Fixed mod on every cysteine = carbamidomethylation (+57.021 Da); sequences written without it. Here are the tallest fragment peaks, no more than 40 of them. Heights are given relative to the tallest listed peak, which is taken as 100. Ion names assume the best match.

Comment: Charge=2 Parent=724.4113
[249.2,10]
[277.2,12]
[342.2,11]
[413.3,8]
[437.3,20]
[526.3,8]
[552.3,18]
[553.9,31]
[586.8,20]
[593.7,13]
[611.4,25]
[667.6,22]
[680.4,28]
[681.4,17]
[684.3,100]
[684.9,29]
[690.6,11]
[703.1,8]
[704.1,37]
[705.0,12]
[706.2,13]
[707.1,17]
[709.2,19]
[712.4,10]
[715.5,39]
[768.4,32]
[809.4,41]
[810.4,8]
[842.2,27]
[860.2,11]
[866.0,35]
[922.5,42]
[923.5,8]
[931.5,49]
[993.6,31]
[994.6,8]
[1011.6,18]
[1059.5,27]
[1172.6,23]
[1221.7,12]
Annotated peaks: b3 = 342.2 | y3 or b4-H2O = 437.3 | b5 = 526.3 | y4 = 552.3 | y9^2 = 553.9 | y5 = 680.4 | parent-H2O^2 = 715.5 | b7 = 768.4 | y6 = 809.4 | y6 iso1 = 810.4 | y7 = 922.5 | y7 iso1 = 923.5 | y8 = 993.6 | b9 = 1011.6 | y10 = 1221.7
Proposed sequence: LLDLALEKDYVR, 0.99
Modifications: none
Molecular formula: C66H110N16O20
Precursor error: -0.1 ppm
Bond coverage: 8 of 11
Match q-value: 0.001
Observed mass: 1446.808 Da
Specificity: one end was not made by the enzyme
Stretches of unproven order: Y10-R12

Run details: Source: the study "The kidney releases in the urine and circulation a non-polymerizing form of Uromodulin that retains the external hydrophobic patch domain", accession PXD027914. Origin (species): Homo sapiens. Experimental condition: method: Orbitrap Fusion Lumos, trypsin digest, CID. Digestion enzyme: trypsin. Precursors were fragmented using CID. Fragment tolerance: 0.5 m/z.